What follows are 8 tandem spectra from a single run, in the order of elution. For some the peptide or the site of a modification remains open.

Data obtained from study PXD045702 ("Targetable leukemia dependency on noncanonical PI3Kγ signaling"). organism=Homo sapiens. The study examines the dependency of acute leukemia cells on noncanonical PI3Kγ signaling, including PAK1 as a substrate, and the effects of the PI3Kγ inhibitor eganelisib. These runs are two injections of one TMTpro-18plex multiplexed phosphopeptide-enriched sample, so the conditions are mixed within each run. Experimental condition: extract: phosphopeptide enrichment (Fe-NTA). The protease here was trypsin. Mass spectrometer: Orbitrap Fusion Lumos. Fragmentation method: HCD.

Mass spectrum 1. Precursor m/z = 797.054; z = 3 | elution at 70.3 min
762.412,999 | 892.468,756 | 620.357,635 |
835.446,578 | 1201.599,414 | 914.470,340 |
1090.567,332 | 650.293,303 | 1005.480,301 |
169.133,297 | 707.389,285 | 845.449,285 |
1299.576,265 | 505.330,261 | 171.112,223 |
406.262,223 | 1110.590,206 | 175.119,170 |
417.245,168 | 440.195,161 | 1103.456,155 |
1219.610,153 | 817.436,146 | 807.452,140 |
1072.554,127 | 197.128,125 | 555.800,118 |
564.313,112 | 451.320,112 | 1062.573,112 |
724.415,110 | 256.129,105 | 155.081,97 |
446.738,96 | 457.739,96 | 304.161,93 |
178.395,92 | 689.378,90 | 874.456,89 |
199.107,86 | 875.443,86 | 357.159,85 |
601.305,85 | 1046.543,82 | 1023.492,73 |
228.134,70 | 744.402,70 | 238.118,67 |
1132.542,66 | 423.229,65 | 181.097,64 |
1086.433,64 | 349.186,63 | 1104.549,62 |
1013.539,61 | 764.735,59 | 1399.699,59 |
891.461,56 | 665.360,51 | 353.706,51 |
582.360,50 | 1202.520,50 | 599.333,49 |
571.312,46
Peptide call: [TMTpro]-TVDSQGPTPVC[Carbamidomethyl]T[Phospho]PTFLER - 99%
Calculated mass: 2388.1357 Da
Taxon: Homo sapiens
Neutral mass: 2388.140 Da
Ions assigned:
762.412,999 (y(6)) | 892.468,756 (b(6)) | 620.357,635 (b(3)) |
835.446,578 (b(5)) | 1201.599,414 (y(10)-H3PO4) | 914.470,340 (unknown) |
1090.567,332 (b(8)) | 650.293,303 (y(10)++) | 1005.480,301 (y(8)-H3PO4) |
169.133,297 (internal PV-CO) | 707.389,285 (b(4)) | 845.449,285 (y(7)-H3PO4) |
1299.576,265 (y(10)) | 505.330,261 (b(2)) | 171.112,223 (internal PT-CO) |
406.262,223 (b(1)) | 1110.590,206 (unknown) | 175.119,170 (y(1)) |
417.245,168 (y(3)) | 440.195,161 (unknown) | 1103.456,155 (y(8)) |
1219.610,153 (unknown) | 817.436,146 (b(5)-H2O) | 807.452,140 (a(5)) |
1072.554,127 (b(8)-H2O) | 197.128,125 (internal PV) | 555.800,118 (unknown) |
564.313,112 (y(4)) | 451.320,112 (unknown) | 1062.573,112 (a(8)) |
724.415,110 (unknown) | 256.129,105 (internal GPT) | 155.081,97 (internal GP) |
446.738,96 (unknown) | 457.739,96 (unknown) | 304.161,93 (y(2)) |
178.395,92 (unknown) | 689.378,90 (b(4)-H2O) | 874.456,89 (b(6)-H2O) |
199.107,86 (internal PT) | 875.443,86 (b(6)-NH3) | 357.159,85 (internal PVC[Carbamidomethyl]) |
601.305,85 (y(10)-H3PO4++) | 1046.543,82 (unknown) | 1023.492,73 (unknown) |
228.134,70 (unknown) | 744.402,70 (y(6)-H2O) | 238.118,67 (internal GPT-H2O) |
1132.542,66 (unknown) | 423.229,65 (y(7)-H3PO4++) | 181.097,64 (internal PT-H2O) |
1086.433,64 (y(8)-NH3) | 349.186,63 (unknown) | 1104.549,62 (y(9)-H3PO4) |
1013.539,61 (unknown) | 764.735,59 (unknown) | 1399.699,59 (y(12)-H3PO4) |
891.461,56 (unknown) | 665.360,51 (y(5)) | 353.706,51 (unknown) |
582.360,50 (unknown) | 1202.520,50 (y(9)) | 599.333,49 (unknown) |
571.312,46 (unknown)

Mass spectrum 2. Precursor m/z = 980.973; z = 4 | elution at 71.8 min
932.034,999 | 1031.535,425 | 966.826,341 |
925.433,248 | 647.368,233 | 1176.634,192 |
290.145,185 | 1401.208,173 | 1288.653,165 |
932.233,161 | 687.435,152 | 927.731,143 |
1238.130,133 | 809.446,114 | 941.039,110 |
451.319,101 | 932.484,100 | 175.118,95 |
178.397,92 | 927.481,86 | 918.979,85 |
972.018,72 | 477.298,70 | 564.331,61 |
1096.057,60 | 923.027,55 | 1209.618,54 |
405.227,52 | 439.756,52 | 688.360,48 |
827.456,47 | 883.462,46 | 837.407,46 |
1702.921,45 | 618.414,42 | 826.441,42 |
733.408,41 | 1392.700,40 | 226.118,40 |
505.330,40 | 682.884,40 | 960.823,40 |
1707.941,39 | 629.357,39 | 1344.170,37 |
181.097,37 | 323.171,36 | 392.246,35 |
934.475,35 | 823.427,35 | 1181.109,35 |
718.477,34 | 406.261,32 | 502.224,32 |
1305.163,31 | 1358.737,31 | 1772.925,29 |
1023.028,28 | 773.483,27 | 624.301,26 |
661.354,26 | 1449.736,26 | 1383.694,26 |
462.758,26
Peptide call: [TMTpro]-TAST[Phospho]PT[Phospho]PPQTGGGLEPQANGETPQVAVIVRPDDR - 98%
Calculated mass: 3919.8679 Da
Taxon: Homo sapiens
Neutral mass: 3919.863 Da
Ions assigned:
932.034,999 (unknown) | 1031.535,425 (y(19)++) | 966.826,341 (y(28)+++) |
925.433,248 (b(6)-H3PO4) | 647.368,233 (b(4)-H3PO4) | 1176.634,192 (unknown) |
290.145,185 (y(2)) | 1401.208,173 (y(27)++) | 1288.653,165 (y(25)++) |
932.233,161 (unknown) | 687.435,152 (unknown) | 927.731,143 (unknown) |
1238.130,133 (y(24)++) | 809.446,114 (unknown) | 941.039,110 (unknown) |
451.319,101 (unknown) | 932.484,100 (unknown) | 175.118,95 (y(1)) |
178.397,92 (unknown) | 927.481,86 (unknown) | 918.979,85 (y(17)++) |
972.018,72 (unknown) | 477.298,70 (b(2)) | 564.331,61 (b(3)) |
1096.057,60 (y(20)++) | 923.027,55 (unknown) | 1209.618,54 (y(23)++) |
405.227,52 (unknown) | 439.756,52 (unknown) | 688.360,48 (unknown) |
827.456,47 (unknown) | 883.462,46 (y(16)++) | 837.407,46 (unknown) |
1702.921,45 (unknown) | 618.414,42 (unknown) | 826.441,42 (y(15)++) |
733.408,41 (y(13)++) | 1392.700,40 (y(27)-NH3++) | 226.118,40 (internal PQ) |
505.330,40 (unknown) | 682.884,40 (y(12)++) | 960.823,40 (unknown) |
1707.941,39 (unknown) | 629.357,39 (unknown) | 1344.170,37 (y(26)-NH3++) |
181.097,37 (unknown) | 323.171,36 (internal PPQ) | 392.246,35 (unknown) |
934.475,35 (y(27)+++) | 823.427,35 (unknown) | 1181.109,35 (y(22)++) |
718.477,34 (unknown) | 406.261,32 (b(1)) | 502.224,32 (y(4)) |
1305.163,31 (unknown) | 1358.737,31 (unknown) | 1772.925,29 (unknown) |
1023.028,28 (y(19)-NH3++) | 773.483,27 (unknown) | 624.301,26 (unknown) |
661.354,26 (unknown) | 1449.736,26 (y(28)++) | 1383.694,26 (unknown) |
462.758,26 (unknown)

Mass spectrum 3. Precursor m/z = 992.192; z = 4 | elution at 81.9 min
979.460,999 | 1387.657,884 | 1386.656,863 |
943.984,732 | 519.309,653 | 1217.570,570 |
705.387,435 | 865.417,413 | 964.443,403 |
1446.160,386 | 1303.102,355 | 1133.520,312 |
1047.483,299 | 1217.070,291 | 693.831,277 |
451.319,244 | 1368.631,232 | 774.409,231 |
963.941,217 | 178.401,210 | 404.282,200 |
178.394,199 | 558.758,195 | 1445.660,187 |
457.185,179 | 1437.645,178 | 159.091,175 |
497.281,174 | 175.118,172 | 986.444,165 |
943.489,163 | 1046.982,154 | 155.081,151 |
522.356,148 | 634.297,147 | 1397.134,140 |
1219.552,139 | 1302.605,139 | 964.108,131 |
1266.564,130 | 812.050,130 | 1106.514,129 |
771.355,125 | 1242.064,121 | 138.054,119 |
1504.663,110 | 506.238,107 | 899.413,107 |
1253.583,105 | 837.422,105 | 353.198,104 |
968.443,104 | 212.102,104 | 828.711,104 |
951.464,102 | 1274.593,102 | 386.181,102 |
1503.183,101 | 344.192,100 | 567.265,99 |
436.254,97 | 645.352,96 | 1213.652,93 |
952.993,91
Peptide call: [TMTpro]-VDWC[Carbamidomethyl]NPGMGNPMIHRPMS[Phospho]DPGVFSQHQAMER - 99%
Calculated mass: 3964.7414 Da
Taxon: Homo sapiens
Neutral mass: 3964.739 Da
Ions assigned:
979.460,999 (b(5)) | 1387.657,884 (y(12) isotope) | 1386.656,863 (y(12)) |
943.984,732 (unknown) | 519.309,653 (b(2)) | 1217.570,570 (y(21)-H3PO4++ isotope) |
705.387,435 (b(3)) | 865.417,413 (b(4)) | 964.443,403 (unknown) |
1446.160,386 (unknown) | 1303.102,355 (y(23)-H3PO4++ isotope) | 1133.520,312 (unknown) |
1047.483,299 (unknown) | 1217.070,291 (y(21)-H3PO4++) | 693.831,277 (y(12)++) |
451.319,244 (unknown) | 1368.631,232 (unknown) | 774.409,231 (unknown) |
963.941,217 (unknown) | 178.401,210 (unknown) | 404.282,200 (b(1)) |
178.394,199 (unknown) | 558.758,195 (unknown) | 1445.660,187 (unknown) |
457.185,179 (internal PGMGN) | 1437.645,178 (unknown) | 159.091,175 (immonium W) |
497.281,174 (unknown) | 175.118,172 (y(1)) | 986.444,165 (y(8)) |
943.489,163 (unknown) | 1046.982,154 (unknown) | 155.081,151 (internal PG) |
522.356,148 (unknown) | 634.297,147 (y(5)) | 1397.134,140 (unknown) |
1219.552,139 (unknown) | 1302.605,139 (y(23)-H3PO4++) | 964.108,131 (unknown) |
1266.564,130 (unknown) | 812.050,130 (unknown) | 1106.514,129 (unknown) |
771.355,125 (y(6)) | 1242.064,121 (unknown) | 138.054,119 (unknown) |
1504.663,110 (unknown) | 506.238,107 (y(4)) | 899.413,107 (y(7)) |
1253.583,105 (unknown) | 837.422,105 (a(4)) | 353.198,104 (unknown) |
968.443,104 (unknown) | 212.102,104 (internal NP) | 828.711,104 (unknown) |
951.464,102 (a(5)) | 1274.593,102 (unknown) | 386.181,102 (y(6)++) |
1503.183,101 (unknown) | 344.192,100 (unknown) | 567.265,99 (y(9)++) |
436.254,97 (unknown) | 645.352,96 (unknown) | 1213.652,93 (unknown) |
952.993,91 (unknown)

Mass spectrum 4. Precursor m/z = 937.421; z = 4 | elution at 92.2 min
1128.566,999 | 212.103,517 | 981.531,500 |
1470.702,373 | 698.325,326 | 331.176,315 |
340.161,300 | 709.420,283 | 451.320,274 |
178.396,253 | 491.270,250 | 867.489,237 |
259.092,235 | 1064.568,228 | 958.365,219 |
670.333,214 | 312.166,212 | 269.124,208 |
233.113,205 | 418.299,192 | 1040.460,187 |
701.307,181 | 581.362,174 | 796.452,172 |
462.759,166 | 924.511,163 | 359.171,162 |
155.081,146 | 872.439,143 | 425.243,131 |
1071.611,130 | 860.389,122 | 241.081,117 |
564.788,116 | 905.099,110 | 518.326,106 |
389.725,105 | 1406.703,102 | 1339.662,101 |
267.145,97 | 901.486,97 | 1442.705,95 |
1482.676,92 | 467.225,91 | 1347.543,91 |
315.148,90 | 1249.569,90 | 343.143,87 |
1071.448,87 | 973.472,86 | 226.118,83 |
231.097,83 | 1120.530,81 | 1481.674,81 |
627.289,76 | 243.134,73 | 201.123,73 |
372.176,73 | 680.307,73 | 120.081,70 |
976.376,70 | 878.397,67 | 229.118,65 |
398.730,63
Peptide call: [TMTpro]-LYQSAGGM[Oxidation]PGGMPGGFPGGGAPPSGGASS[Phospho]GPTIEEVD - 30% or [TMTpro]-LYQSAGGM[Oxidation]PGGMPGGFPGGGAPPSGGAS[Phospho]SGPTIEEVD - 30% or [TMTpro]-LYQSAGGM[Oxidation]PGGMPGGFPGGGAPPS[Phospho]GGASSGPTIEEVD - 25% or anything else - 15%
Same sequence; the site is what is uncertain.
Taxon: Homo sapiens
Neutral mass: 3745.655 Da
Ions assigned (top candidate):
1128.566,999 (b(8)) | 212.103,517 (internal PGG) | 981.531,500 (b(7)) |
1470.702,373 (b(12)) | 698.325,326 (unknown) | 331.176,315 (unknown) |
340.161,300 (internal PGGGA) | 709.420,283 (b(3)) | 451.320,274 (unknown) |
178.396,253 (unknown) | 491.270,250 (unknown) | 867.489,237 (b(5)) |
259.092,235 (unknown) | 1064.568,228 (b(8)-CH4SO) | 958.365,219 (unknown) |
670.333,214 (unknown) | 312.166,212 (unknown) | 269.124,208 (internal PGGG) |
233.113,205 (y(2)) | 418.299,192 (b(1)) | 1040.460,187 (unknown) |
701.307,181 (unknown) | 581.362,174 (b(2)) | 796.452,172 (b(4)) |
462.759,166 (unknown) | 924.511,163 (b(6)) | 359.171,162 (internal PGGF) |
155.081,146 (unknown) | 872.439,143 (unknown) | 425.243,131 (unknown) |
1071.611,130 (unknown) | 860.389,122 (unknown) | 241.081,117 (unknown) |
564.788,116 (unknown) | 905.099,110 (unknown) | 518.326,106 (unknown) |
389.725,105 (unknown) | 1406.703,102 (b(12)-CH4SO) | 1339.662,101 (b(11)) |
267.145,97 (unknown) | 901.486,97 (unknown) | 1442.705,95 (a(12)) |
1482.676,92 (y(16)-H3PO4 isotope) | 467.225,91 (internal PPSGGA) | 1347.543,91 (unknown) |
315.148,90 (unknown) | 1249.569,90 (unknown) | 343.143,87 (internal PGGM) |
1071.448,87 (unknown) | 973.472,86 (unknown) | 226.118,83 (internal GAP) |
231.097,83 (unknown) | 1120.530,81 (unknown) | 1481.674,81 (y(16)-H3PO4) |
627.289,76 (unknown) | 243.134,73 (unknown) | 201.123,73 (unknown) |
372.176,73 (internal IEE) | 680.307,73 (unknown) | 120.081,70 (immonium F) |
976.376,70 (unknown) | 878.397,67 (unknown) | 229.118,65 (unknown) |
398.730,63 (unknown)

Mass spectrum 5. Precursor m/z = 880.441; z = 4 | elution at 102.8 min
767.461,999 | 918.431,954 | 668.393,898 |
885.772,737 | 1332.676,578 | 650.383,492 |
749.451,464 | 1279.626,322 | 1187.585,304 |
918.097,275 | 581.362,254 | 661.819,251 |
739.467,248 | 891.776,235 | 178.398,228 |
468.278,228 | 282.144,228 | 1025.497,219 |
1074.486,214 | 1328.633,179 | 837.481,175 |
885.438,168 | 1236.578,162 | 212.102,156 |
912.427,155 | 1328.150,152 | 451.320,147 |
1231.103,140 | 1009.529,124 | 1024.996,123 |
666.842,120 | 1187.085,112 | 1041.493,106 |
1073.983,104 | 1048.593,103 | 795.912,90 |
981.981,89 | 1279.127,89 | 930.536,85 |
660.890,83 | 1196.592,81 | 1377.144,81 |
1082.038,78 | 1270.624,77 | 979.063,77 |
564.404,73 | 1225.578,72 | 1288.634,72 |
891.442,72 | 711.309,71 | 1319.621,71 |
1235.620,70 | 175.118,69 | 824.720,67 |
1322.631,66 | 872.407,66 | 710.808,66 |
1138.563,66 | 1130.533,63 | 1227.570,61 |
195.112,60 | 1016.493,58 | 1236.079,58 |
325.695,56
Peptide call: [TMTpro]-YLSVPPSPNISTSESRS[Phospho]PPEGDTTLFLSR - 60% or [TMTpro]-YLSVPPSPNISTSES[Phospho]RSPPEGDTTLFLSR - 10% or [TMTpro]-YLSVPPSPNISTS[Phospho]ESRSPPEGDTTLFLSR - 10% or [TMTpro]-YLSVPPSPNIS[Phospho]TSESRSPPEGDTTLFLSR - 10%
Same sequence; the site is what is uncertain.
Taxon: Homo sapiens
Neutral mass: 3517.735 Da
Ions assigned (top candidate):
767.461,999 (b(4)) | 918.431,954 (unknown) | 668.393,898 (b(3)) |
885.772,737 (unknown) | 1332.676,578 (y(12)) | 650.383,492 (b(3)-H2O) |
749.451,464 (b(4)-H2O) | 1279.626,322 (unknown) | 1187.585,304 (y(22)-H3PO4++ isotope) |
918.097,275 (y(25)+++) | 581.362,254 (b(2)) | 661.819,251 (unknown) |
739.467,248 (a(4)) | 891.776,235 (unknown) | 178.398,228 (unknown) |
468.278,228 (b(1)) | 282.144,228 (internal PPS) | 1025.497,219 (y(19)-H3PO4++ isotope) |
1074.486,214 (y(19)++ isotope) | 1328.633,179 (unknown) | 837.481,175 (y(7)) |
885.438,168 (unknown) | 1236.578,162 (y(22)++ isotope) | 212.102,156 (internal PN) |
912.427,155 (unknown) | 1328.150,152 (unknown) | 451.320,147 (unknown) |
1231.103,140 (unknown) | 1009.529,124 (y(9)) | 1024.996,123 (y(19)-H3PO4++) |
666.842,120 (y(12)++) | 1187.085,112 (y(22)-H3PO4++) | 1041.493,106 (unknown) |
1073.983,104 (y(19)++) | 1048.593,103 (b(7)) | 795.912,90 (unknown) |
981.981,89 (unknown) | 1279.127,89 (y(24)-H3PO4++) | 930.536,85 (unknown) |
660.890,83 (unknown) | 1196.592,81 (unknown) | 1377.144,81 (unknown) |
1082.038,78 (unknown) | 1270.624,77 (unknown) | 979.063,77 (unknown) |
564.404,73 (unknown) | 1225.578,72 (unknown) | 1288.634,72 (unknown) |
891.442,72 (unknown) | 711.309,71 (unknown) | 1319.621,71 (unknown) |
1235.620,70 (y(11)) | 175.118,69 (y(1)) | 824.720,67 (unknown) |
1322.631,66 (unknown) | 872.407,66 (unknown) | 710.808,66 (unknown) |
1138.563,66 (y(10)) | 1130.533,63 (y(20)++) | 1227.570,61 (y(22)-NH3++) |
195.112,60 (internal PP) | 1016.493,58 (unknown) | 1236.079,58 (y(22)++) |
325.695,56 (unknown)

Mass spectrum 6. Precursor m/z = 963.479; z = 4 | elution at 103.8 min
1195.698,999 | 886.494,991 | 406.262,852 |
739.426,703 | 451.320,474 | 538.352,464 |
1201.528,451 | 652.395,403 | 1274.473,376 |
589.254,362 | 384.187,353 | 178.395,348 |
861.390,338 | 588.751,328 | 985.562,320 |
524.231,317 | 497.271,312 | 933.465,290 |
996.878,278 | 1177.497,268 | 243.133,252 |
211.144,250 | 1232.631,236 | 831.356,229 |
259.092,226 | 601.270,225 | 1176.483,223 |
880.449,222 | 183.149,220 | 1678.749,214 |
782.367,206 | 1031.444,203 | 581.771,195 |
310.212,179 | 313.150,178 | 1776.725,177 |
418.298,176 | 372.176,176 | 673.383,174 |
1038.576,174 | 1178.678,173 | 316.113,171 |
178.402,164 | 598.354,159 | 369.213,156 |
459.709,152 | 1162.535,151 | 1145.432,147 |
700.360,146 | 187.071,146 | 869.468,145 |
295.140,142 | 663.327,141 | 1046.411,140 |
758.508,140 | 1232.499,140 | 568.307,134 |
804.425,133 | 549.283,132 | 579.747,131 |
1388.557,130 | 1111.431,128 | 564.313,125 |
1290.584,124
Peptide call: [TMTpro]-TPS[Phospho]TMENDSSNLDPSQAPSLAQPLVFSNSK[TMTpro] - 60% or [TMTpro]-TPST[Phospho]MENDSSNLDPSQAPSLAQPLVFSNSK[TMTpro] - 25%
Same sequence; the site is what is uncertain.
Taxon: Homo sapiens
Neutral mass: 3849.887 Da
Ions assigned (top candidate):
1195.698,999 (y(8)) | 886.494,991 (y(5)) | 406.262,852 (b(1)) |
739.426,703 (y(4)) | 451.320,474 (y(1)) | 538.352,464 (y(2)) |
1201.528,451 (unknown) | 652.395,403 (y(3)) | 1274.473,376 (unknown) |
589.254,362 (unknown) | 384.187,353 (internal PSQA) | 178.395,348 (unknown) |
861.390,338 (unknown) | 588.751,328 (unknown) | 985.562,320 (y(6)) |
524.231,317 (unknown) | 497.271,312 (internal PSLAQ) | 933.465,290 (b(6)-H3PO4) |
996.878,278 (unknown) | 1177.497,268 (unknown) | 243.133,252 (unknown) |
211.144,250 (internal PL) | 1232.631,236 (unknown) | 831.356,229 (unknown) |
259.092,226 (unknown) | 601.270,225 (unknown) | 1176.483,223 (unknown) |
880.449,222 (unknown) | 183.149,220 (internal PL-CO) | 1678.749,214 (b(13)-H3PO4) |
782.367,206 (unknown) | 1031.444,203 (b(6)) | 581.771,195 (unknown) |
310.212,179 (internal PLV) | 313.150,178 (internal PSQ) | 1776.725,177 (b(13)) |
418.298,176 (unknown) | 372.176,176 (unknown) | 673.383,174 (b(4)-H3PO4) |
1038.576,174 (unknown) | 1178.678,173 (y(8)-NH3) | 316.113,171 (unknown) |
178.402,164 (unknown) | 598.354,159 (y(8)++) | 369.213,156 (internal APSL) |
459.709,152 (unknown) | 1162.535,151 (b(8)-H3PO4) | 1145.432,147 (unknown) |
700.360,146 (unknown) | 187.071,146 (unknown) | 869.468,145 (y(5)-NH3) |
295.140,142 (internal PSQ-H2O) | 663.327,141 (unknown) | 1046.411,140 (unknown) |
758.508,140 (unknown) | 1232.499,140 (unknown) | 568.307,134 (unknown) |
804.425,133 (b(5)-H3PO4) | 549.283,132 (unknown) | 579.747,131 (unknown) |
1388.557,130 (unknown) | 1111.431,128 (unknown) | 564.313,125 (unknown) |
1290.584,124 (unknown)

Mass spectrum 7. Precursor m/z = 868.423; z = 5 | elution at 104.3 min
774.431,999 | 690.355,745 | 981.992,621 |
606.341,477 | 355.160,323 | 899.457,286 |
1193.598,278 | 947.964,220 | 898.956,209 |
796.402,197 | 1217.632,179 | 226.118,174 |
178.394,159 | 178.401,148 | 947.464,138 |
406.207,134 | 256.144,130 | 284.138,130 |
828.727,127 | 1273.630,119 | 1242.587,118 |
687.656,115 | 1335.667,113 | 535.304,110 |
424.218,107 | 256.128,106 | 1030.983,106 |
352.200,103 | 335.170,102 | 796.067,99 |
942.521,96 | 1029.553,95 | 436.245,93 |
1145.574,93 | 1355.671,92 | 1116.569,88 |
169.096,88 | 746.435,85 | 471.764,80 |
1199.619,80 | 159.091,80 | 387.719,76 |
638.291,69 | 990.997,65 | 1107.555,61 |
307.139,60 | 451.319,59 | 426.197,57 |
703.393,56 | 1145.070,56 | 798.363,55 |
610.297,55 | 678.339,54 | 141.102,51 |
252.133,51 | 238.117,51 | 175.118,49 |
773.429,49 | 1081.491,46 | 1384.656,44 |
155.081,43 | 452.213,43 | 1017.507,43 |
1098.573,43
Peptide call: [TMTpro]-TEAPAPASSTPQEPWPGPTAPS[Phospho]PTSRPPWAVDPAFAER - 90%
Calculated mass: 4337.0755 Da
Taxon: Homo sapiens
Neutral mass: 4337.079 Da
Ions assigned:
774.431,999 (b(5)) | 690.355,745 (y(6)) | 981.992,621 (y(18)-H3PO4++) |
606.341,477 (b(3)) | 355.160,323 (internal PQE) | 899.457,286 (y(16)++ isotope) |
1193.598,278 (y(23)-H3PO4++) | 947.964,220 (unknown) | 898.956,209 (y(16)++) |
796.402,197 (unknown) | 1217.632,179 (b(10)) | 226.118,174 (internal PQ) |
178.394,159 (unknown) | 178.401,148 (unknown) | 947.464,138 (unknown) |
406.207,134 (unknown) | 256.144,130 (internal PW-CO) | 284.138,130 (internal PW) |
828.727,127 (y(23)+++) | 1273.630,119 (unknown) | 1242.587,118 (y(23)++) |
687.656,115 (y(18)+++) | 1335.667,113 (unknown) | 535.304,110 (b(2)) |
424.218,107 (internal PAPAS) | 256.128,106 (internal PAS) | 1030.983,106 (y(18)++) |
352.200,103 (unknown) | 335.170,102 (unknown) | 796.067,99 (unknown) |
942.521,96 (b(7)) | 1029.553,95 (b(8)) | 436.245,93 (unknown) |
1145.574,93 (y(22)-H3PO4++ isotope) | 1355.671,92 (y(12)) | 1116.569,88 (unknown) |
169.096,88 (internal AP) | 746.435,85 (a(5)) | 471.764,80 (unknown) |
1199.619,80 (b(10)-H2O) | 159.091,80 (immonium W) | 387.719,76 (unknown) |
638.291,69 (internal PQEPW) | 990.997,65 (unknown) | 1107.555,61 (unknown) |
307.139,60 (unknown) | 451.319,59 (unknown) | 426.197,57 (unknown) |
703.393,56 (b(4)) | 1145.070,56 (y(22)-H3PO4++) | 798.363,55 (unknown) |
610.297,55 (unknown) | 678.339,54 (y(12)++) | 141.102,51 (internal AP-CO) |
252.133,51 (internal PGP) | 238.117,51 (internal PAS-H2O) | 175.118,49 (y(1)) |
773.429,49 (unknown) | 1081.491,46 (unknown) | 1384.656,44 (unknown) |
155.081,43 (internal PG) | 452.213,43 (internal PQEP) | 1017.507,43 (y(19)-H3PO4++) |
1098.573,43 (b(9)-H2O)

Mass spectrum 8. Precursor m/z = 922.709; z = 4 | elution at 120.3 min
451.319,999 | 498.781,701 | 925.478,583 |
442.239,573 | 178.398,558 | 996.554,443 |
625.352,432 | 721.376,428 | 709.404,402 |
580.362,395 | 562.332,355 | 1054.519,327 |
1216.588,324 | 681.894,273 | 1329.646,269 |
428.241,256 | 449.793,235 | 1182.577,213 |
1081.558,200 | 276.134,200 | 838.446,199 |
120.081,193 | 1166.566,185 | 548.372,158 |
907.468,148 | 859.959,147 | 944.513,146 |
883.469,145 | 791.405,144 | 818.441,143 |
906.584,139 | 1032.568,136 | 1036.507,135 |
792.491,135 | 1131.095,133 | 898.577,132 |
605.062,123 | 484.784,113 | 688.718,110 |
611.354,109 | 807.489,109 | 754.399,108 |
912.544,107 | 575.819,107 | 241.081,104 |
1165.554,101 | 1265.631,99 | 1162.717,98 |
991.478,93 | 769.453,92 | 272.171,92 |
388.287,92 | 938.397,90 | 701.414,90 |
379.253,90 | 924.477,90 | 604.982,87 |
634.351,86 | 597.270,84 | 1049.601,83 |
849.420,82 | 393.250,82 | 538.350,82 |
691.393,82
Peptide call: [TMTpro]-RAS[Phospho]AILPGVLGSET[Phospho]LSNEVFQESEEEK[TMTpro] - 80% or [TMTpro]-RAS[Phospho]AILPGVLGSETLS[Phospho]NEVFQESEEEK[TMTpro] - 15%
Same sequence; the site is what is uncertain.
Taxon: Homo sapiens
Neutral mass: 3686.807 Da
Ions assigned (top candidate):
451.319,999 (y(1)) | 498.781,701 (b(6)++) | 925.478,583 (y(5)) |
442.239,573 (b(5)++) | 178.398,558 (unknown) | 996.554,443 (b(6)) |
625.352,432 (b(9)++) | 721.376,428 (unknown) | 709.404,402 (y(3)) |
580.362,395 (y(2)) | 562.332,355 (unknown) | 1054.519,327 (y(6)) |
1216.588,324 (unknown) | 681.894,273 (b(10)++) | 1329.646,269 (y(8)) |
428.241,256 (unknown) | 449.793,235 (b(6)-H3PO4++) | 1182.577,213 (y(7)) |
1081.558,200 (b(18)-H3PO4++) | 276.134,200 (internal FQ) | 838.446,199 (y(4)) |
120.081,193 (immonium F) | 1166.566,185 (unknown) | 548.372,158 (unknown) |
907.468,148 (y(5)-H2O) | 859.959,147 (b(14)-H3PO4++) | 944.513,146 (unknown) |
883.469,145 (b(5)) | 791.405,144 (unknown) | 818.441,143 (b(13)++) |
906.584,139 (unknown) | 1032.568,136 (unknown) | 1036.507,135 (y(6)-H2O) |
792.491,135 (unknown) | 1131.095,133 (b(19)-H3PO4++) | 898.577,132 (b(6)-H3PO4) |
605.062,123 (unknown) | 484.784,113 (unknown) | 688.718,110 (unknown) |
611.354,109 (unknown) | 807.489,109 (unknown) | 754.399,108 (unknown) |
912.544,107 (unknown) | 575.819,107 (b(8)++) | 241.081,104 (unknown) |
1165.554,101 (y(7)-NH3) | 1265.631,99 (unknown) | 1162.717,98 (unknown) |
991.478,93 (unknown) | 769.453,92 (b(13)-H3PO4++) | 272.171,92 (unknown) |
388.287,92 (unknown) | 938.397,90 (unknown) | 701.414,90 (unknown) |
379.253,90 (unknown) | 924.477,90 (unknown) | 604.982,87 (unknown) |
634.351,86 (unknown) | 597.270,84 (unknown) | 1049.601,83 (unknown) |
849.420,82 (unknown) | 393.250,82 (b(5)-H3PO4++) | 538.350,82 (unknown) |
691.393,82 (y(3)-H2O)